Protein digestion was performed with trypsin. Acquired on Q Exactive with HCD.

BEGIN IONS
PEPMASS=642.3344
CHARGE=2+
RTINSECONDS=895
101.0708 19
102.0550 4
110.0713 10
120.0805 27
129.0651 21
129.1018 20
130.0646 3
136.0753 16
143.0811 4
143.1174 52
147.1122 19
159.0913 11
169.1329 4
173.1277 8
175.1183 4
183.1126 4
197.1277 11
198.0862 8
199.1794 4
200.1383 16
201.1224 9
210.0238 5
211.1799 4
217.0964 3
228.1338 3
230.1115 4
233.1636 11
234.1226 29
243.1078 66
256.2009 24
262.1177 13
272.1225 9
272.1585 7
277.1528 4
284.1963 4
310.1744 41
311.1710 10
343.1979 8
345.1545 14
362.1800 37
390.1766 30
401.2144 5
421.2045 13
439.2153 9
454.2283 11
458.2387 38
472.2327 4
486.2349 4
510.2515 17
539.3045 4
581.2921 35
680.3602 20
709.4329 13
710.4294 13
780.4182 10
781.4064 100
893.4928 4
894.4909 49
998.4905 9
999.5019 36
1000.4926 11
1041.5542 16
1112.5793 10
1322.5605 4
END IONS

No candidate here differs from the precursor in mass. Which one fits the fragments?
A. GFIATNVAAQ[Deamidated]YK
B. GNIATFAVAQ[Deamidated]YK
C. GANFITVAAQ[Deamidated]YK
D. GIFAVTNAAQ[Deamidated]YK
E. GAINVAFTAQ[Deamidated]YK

Final answer: C, GANFITVAAQ[Deamidated]YK.

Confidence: 0.99
Annotated peaks: [(101.0708, "a2"), (120.0805, "immonium F"), (129.0651, "b2"), (129.1018, "y1-H2O"), (136.0753, "immonium Y"), (143.0811, "internal-AA"), (147.1122, "y1"), (173.1277, "internal-TV-CO"), (183.1126, "internal-TV-H2O"), (201.1224, "internal-TV"), (234.1226, "internal-NF-CO"), (243.1078, "b3"), (262.1177, "internal-NF"), (272.1225, "internal-AAQ[Deamidated]"), (272.1585, "internal-TVA"), (310.1744, "y2"), (343.1979, "internal-TVAA"), (362.1800, "a4"), (390.1766, "b4"), (421.2045, "y3-H2O"), (439.2153, "y3"), (486.2349, "b5-NH3"), (510.2515, "y4"), (581.2921, "y5"), (680.3602, "y6"), (781.4064, "y7"), (894.4909, "y8"), (1041.5542, "y9")]